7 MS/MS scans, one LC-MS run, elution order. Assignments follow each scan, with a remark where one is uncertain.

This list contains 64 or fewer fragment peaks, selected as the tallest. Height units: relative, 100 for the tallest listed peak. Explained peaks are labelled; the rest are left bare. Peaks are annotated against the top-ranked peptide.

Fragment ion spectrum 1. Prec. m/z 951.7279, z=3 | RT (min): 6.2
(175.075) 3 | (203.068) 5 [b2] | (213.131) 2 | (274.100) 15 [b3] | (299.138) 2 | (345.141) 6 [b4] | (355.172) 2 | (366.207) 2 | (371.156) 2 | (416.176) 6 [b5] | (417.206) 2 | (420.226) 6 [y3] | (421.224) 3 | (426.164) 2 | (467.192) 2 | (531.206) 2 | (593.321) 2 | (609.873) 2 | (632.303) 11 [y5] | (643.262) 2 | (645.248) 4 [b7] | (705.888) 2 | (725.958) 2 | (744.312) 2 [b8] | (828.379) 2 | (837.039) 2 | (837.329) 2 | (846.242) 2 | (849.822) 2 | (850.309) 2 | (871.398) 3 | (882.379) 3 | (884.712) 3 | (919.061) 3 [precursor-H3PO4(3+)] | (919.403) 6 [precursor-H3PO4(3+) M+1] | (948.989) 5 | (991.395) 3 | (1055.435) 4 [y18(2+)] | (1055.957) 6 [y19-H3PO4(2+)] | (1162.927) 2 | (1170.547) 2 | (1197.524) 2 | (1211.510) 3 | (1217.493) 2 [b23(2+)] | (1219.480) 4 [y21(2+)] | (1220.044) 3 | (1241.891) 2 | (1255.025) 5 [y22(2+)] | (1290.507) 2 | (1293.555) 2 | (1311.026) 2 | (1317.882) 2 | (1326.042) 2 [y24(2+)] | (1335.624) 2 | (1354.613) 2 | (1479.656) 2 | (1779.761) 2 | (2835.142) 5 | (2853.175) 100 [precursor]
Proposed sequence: SDAAANDVETSGEHNRPDTSS[Phospho]PDWSK
How sure: 40%
Could also be: SDAAANDVET[Phospho]SGEHNRPDTSSPDWSK (15%); SDAAANDVETS[Phospho]GEHNRPDTSSPDWSK (15%); SDAAANDVETSGEHNRPDTS[Phospho]SPDWSK (10%)

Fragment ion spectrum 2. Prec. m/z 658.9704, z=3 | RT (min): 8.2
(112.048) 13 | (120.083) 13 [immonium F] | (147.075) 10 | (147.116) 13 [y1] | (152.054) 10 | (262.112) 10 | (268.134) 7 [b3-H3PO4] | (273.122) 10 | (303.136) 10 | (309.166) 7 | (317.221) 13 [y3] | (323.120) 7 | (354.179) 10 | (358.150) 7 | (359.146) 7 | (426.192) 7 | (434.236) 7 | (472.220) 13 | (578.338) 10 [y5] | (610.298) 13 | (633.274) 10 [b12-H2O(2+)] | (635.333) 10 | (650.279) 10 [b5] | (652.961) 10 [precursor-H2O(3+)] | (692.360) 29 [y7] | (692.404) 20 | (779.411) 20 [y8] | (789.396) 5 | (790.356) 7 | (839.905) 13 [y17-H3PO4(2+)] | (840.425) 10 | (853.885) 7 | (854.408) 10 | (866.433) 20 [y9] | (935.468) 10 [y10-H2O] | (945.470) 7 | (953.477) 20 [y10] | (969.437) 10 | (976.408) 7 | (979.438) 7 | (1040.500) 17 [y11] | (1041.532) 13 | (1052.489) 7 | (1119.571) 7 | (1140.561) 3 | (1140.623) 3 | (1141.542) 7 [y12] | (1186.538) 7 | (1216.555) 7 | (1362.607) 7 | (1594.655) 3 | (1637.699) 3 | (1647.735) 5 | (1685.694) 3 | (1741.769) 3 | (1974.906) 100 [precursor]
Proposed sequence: TPS[Phospho]QRPSTSSSSGGFNIGK
How sure: 55%
Could also be: T[Phospho]PSQRPSTSSSSGGFNIGK (35%)

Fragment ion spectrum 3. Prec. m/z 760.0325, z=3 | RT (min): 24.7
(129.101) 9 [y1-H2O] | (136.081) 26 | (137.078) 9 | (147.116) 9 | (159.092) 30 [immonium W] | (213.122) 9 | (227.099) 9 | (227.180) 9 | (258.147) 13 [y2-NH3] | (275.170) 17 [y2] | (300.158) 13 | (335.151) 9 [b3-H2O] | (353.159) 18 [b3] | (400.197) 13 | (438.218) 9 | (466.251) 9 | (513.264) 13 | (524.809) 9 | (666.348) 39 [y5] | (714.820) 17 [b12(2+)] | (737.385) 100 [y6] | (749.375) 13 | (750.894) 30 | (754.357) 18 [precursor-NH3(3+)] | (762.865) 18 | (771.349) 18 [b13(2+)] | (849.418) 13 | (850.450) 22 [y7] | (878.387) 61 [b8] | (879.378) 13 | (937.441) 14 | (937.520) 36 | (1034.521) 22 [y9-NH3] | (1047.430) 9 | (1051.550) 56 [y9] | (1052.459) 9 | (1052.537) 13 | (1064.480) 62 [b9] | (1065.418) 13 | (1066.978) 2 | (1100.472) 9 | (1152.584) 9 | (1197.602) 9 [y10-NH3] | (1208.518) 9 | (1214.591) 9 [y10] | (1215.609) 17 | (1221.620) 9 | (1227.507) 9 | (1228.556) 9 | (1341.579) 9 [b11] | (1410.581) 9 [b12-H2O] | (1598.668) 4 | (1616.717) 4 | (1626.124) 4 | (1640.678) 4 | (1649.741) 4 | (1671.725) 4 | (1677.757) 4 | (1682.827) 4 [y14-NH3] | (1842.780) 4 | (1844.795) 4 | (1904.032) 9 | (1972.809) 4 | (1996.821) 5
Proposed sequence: NTHPELGEWYNSLADLYQK
How sure: 99%
Could also be: -
Elemental formula: C103H148N26O33 | Intensity explained: 55%

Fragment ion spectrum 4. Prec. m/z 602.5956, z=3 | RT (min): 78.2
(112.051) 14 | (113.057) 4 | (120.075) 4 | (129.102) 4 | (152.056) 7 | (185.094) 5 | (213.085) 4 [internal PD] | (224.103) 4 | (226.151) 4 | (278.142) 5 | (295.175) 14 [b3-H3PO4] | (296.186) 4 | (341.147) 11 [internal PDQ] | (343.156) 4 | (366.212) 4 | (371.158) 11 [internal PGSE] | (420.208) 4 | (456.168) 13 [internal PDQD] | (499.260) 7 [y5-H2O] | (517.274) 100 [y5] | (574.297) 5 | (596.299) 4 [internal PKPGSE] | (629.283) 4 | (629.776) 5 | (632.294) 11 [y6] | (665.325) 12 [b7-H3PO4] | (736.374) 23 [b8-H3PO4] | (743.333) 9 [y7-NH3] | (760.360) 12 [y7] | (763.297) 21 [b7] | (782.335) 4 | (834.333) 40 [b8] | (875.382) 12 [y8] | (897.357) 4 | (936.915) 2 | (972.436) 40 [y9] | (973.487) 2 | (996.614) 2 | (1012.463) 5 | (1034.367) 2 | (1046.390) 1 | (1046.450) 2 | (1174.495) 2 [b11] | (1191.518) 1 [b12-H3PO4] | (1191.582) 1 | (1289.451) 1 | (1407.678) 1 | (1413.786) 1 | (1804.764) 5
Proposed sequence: S[Phospho]PKPGSEAPDQDPGSTR
How sure: 70%
Could also be: SPKPGS[Phospho]EAPDQDPGSTR (15%)

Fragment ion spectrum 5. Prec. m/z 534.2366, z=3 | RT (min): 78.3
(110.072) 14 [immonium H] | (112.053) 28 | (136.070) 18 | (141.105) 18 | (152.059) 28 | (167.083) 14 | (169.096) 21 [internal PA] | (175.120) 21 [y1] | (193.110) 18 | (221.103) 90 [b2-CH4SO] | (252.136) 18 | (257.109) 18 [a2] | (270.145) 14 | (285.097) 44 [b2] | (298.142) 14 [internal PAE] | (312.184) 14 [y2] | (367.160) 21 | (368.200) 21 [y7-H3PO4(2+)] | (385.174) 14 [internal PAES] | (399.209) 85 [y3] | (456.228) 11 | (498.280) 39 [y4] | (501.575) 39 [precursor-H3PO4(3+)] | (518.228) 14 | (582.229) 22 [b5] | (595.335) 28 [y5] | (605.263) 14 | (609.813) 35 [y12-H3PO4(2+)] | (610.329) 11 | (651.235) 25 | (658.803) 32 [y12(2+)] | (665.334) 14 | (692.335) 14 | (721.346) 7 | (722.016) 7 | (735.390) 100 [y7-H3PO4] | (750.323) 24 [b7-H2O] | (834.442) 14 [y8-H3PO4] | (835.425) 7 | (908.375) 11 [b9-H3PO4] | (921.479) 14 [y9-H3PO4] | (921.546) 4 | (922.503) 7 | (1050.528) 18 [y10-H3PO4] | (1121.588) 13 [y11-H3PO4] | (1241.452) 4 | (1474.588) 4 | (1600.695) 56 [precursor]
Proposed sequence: M[Oxidation]HPAESVAS[Phospho]PVSHR
How sure: 99%
Could also be: -
Elemental formula: C63H102N21O24PS | Intensity explained: 72%

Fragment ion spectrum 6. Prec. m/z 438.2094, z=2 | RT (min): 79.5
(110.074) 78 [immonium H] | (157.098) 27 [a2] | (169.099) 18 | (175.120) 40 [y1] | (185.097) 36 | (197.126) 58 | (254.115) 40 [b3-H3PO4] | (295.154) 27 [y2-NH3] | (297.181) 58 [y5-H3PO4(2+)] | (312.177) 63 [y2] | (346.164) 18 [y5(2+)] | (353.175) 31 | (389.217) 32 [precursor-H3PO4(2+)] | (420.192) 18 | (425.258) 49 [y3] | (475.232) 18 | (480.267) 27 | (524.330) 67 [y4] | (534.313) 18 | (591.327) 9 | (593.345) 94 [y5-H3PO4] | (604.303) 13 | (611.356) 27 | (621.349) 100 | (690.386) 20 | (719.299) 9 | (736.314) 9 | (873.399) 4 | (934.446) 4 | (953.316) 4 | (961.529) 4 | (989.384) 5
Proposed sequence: SPS[Phospho]VLHR
How sure: 95%
Could also be: -
Elemental formula: C34H59N12O13P | Intensity explained: 58%

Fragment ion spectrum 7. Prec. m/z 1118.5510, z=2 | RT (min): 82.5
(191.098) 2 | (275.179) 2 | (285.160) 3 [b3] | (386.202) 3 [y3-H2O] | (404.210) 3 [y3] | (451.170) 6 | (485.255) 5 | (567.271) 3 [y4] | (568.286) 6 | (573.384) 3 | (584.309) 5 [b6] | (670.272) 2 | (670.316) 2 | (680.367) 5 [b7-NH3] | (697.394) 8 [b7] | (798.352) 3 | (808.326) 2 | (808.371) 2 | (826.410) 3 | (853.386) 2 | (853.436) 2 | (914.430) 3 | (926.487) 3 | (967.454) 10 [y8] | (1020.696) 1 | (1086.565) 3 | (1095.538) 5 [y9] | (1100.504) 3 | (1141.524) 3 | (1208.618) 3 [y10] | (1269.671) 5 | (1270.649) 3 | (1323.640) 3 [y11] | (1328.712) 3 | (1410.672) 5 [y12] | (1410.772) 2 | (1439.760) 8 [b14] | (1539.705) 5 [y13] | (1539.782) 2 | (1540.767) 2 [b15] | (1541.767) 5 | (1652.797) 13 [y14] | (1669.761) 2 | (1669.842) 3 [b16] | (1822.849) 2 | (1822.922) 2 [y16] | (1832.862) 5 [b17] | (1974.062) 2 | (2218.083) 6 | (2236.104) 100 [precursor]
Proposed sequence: NGLEAVIESDLQGLTEYEQK
How sure: 99%
Could also be: -
Elemental formula: C96H154N24O37 | Intensity explained: 69%

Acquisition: Material from Arabidopsis thaliana was analysed. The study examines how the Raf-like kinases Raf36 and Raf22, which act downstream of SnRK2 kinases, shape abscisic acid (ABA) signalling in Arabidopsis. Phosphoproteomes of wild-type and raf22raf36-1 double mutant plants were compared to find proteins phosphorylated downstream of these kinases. enzyme=trypsin. MS instrument: TripleTOF 5600.